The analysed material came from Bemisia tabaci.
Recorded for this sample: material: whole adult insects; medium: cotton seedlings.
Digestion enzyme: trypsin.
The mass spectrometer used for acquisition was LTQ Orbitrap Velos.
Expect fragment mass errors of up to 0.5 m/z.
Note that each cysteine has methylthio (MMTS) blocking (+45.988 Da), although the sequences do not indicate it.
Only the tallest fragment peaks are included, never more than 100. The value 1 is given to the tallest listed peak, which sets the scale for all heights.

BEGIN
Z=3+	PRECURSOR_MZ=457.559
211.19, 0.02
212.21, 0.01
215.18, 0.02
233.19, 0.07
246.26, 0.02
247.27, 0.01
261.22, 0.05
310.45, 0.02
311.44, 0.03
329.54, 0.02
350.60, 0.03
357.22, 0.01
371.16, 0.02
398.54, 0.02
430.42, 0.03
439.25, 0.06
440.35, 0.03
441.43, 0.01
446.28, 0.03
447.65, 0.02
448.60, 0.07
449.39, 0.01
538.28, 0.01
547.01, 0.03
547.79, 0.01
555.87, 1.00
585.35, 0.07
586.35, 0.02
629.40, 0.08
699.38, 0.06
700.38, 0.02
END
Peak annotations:
ion	m/z
y2 +AR	246.26
y4 +PS	430.42
y9²⁺	555.87
y10²⁺ +F	629.40
b2 +LF	261.22
y9-H2O²⁺	547.01
a2	233.19
Interpretation: LFWENHNPSAR
ID confidence: confident, 99%
PTMs: none | Molecular formula: C62H87N19O17 | Matched intensity: 67% | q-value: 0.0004 | From protein: peptide-methionine (S)-S-oxide reductase (BEMITA_LOCUS7584, A0A9P0AB00) | Position in protein: 100-110 | Observed mass: 1369.655 Da